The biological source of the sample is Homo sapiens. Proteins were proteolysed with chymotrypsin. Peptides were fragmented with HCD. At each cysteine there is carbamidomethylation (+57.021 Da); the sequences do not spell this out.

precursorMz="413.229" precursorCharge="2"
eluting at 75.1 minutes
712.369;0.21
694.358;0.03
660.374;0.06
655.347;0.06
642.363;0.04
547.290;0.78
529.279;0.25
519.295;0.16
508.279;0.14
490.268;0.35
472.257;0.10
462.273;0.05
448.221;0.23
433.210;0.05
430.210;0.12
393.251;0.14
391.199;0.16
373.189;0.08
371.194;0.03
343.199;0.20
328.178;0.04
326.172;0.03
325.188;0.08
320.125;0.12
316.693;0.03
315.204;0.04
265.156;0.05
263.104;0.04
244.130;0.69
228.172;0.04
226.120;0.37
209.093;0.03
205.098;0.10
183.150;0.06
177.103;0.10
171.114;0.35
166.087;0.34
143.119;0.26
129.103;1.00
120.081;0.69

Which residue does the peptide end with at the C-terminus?
Phenylalanine [F].

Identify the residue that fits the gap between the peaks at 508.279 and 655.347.
gap=147.068; residue=phenylalanine (F); residue mass=147.068

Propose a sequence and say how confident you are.
LGFDKVF (99%)

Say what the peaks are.
  120.08 imm(F)
  143.12 a2
  166.09 y1
  171.11 b2
  265.16 y2
  320.13 int(GFD)
  328.18 y5^2
  343.20 int(DKV)
  391.20 int(FDK)
  393.25 y3
  433.21 b4
  448.22 int(GFDK)
  490.27 y4-H2O
  508.28 y4
  642.36 b6-H2O
  655.35 y5
  660.37 b6
  694.36 y6-H2O
  712.37 y6

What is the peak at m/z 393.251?
Identity of m/z 393.251: y3 - the last 3 residues (KVF), charge 1+.